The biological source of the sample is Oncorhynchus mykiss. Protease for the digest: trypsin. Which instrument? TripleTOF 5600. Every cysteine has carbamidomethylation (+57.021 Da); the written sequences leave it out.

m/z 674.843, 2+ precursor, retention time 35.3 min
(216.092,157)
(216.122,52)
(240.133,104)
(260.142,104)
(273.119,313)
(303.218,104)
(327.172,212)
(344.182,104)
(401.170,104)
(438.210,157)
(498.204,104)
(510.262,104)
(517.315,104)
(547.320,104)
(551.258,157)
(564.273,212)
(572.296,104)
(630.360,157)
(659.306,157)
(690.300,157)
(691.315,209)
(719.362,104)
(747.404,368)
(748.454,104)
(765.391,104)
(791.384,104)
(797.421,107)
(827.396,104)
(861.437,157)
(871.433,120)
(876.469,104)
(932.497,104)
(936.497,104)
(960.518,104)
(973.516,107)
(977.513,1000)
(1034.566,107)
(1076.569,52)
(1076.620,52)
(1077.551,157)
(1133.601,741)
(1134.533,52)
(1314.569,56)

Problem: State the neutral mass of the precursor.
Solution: 1347.671 Da, i.e. (m/z − 1.00728) × 2.

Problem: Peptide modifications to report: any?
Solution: No modifications to list.

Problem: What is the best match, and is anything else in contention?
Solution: {"SQGVTEAMLEKR": 0.90}

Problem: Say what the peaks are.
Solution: y2 303.218 | y6 747.404 | y7 876.469 | y8 977.513 | y9 1076.569 | y10 1133.601 | b3 273.119

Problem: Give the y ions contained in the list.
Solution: y2, y6, y7, y8, y9 and y10.

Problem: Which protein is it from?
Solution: Collagen, type VI, alpha 1 (A0A8K9XUV1), residues 848 to 859 (other genes whose proteins hold it: 4).

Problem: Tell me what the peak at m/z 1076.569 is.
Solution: At m/z 1076.569 the ion is y9, which denotes the last 9 residues (VTEAMLEKR), charge 1+.